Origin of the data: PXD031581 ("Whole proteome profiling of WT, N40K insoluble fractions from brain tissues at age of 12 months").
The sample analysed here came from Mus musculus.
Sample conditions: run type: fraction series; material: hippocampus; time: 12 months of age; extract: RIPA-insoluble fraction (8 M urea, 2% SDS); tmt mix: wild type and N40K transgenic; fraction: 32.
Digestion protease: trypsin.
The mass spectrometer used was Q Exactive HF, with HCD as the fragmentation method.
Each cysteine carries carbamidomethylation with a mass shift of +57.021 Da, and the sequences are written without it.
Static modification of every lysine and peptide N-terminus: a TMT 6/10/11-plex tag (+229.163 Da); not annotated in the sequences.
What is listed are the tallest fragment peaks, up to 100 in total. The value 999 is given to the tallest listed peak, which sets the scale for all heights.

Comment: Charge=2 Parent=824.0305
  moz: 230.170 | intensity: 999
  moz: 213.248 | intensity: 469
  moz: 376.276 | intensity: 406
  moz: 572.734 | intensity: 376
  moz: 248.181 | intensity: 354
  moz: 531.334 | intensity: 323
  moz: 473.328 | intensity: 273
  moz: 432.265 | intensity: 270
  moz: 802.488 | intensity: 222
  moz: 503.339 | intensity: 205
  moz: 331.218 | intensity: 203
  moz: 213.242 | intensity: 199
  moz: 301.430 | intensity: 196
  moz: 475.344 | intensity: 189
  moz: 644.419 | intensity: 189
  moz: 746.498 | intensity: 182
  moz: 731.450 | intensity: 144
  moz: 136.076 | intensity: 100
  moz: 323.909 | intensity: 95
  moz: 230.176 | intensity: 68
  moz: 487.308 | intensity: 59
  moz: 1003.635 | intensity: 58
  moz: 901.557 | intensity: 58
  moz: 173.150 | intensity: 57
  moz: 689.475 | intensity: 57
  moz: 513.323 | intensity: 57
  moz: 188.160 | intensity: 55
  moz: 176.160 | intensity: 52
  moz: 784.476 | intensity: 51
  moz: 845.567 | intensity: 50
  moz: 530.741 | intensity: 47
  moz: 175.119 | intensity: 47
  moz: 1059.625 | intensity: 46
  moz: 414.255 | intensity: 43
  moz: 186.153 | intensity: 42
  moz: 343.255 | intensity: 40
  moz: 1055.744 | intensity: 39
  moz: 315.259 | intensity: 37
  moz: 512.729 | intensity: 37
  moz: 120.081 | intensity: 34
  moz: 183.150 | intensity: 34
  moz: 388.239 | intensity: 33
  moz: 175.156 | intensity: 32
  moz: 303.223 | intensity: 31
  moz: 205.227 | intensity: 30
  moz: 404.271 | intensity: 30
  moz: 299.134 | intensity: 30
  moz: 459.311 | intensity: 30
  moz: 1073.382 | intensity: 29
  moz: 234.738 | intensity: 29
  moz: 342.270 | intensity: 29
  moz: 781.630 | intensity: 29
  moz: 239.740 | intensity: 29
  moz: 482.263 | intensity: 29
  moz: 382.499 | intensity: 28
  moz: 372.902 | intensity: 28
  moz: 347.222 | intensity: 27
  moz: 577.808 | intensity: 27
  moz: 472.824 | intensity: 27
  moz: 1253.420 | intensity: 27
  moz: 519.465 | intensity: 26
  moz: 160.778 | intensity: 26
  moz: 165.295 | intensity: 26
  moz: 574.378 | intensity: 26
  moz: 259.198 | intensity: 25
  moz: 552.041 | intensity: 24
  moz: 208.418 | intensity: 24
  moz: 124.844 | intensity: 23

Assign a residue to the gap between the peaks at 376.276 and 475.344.
A residue mass of 99.068, that of valine (V), matches the observed gap of 99.068.

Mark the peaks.
376.276 y1 +K | 475.344 y2 +V | 689.475 y4 +TI | 746.498 y5 +G | 845.567 y6 +V | 1003.635 y8 +SA | 331.218 b1 +T | 432.265 b2 +T | 531.334 b3 +V | 644.419 b4 +I | 731.450 b5 +S | 802.488 b6 +A | 901.557 b7 +V | 1059.625 b9 +GT | 414.255 b2-H2O | 513.323 b3-H2O | 784.476 b6-H2O | 303.223 a1 | 404.271 a2 | 503.339 a3 | 230.170 cleaved tag

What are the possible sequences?
  TTVISAVGTIVK (confidence 99%)

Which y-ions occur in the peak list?
y1, y2, y4, y5, y6 and y8.

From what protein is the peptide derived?
SAP30-binding protein (Sap30bp, Q02614), residues 293 to 304.

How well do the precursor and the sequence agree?
Taking 824.0265 as the calculated m/z, the error equals +4.9 ppm.

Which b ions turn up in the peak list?
b1, b2, b3, b4, b5, b6, b7 and b9.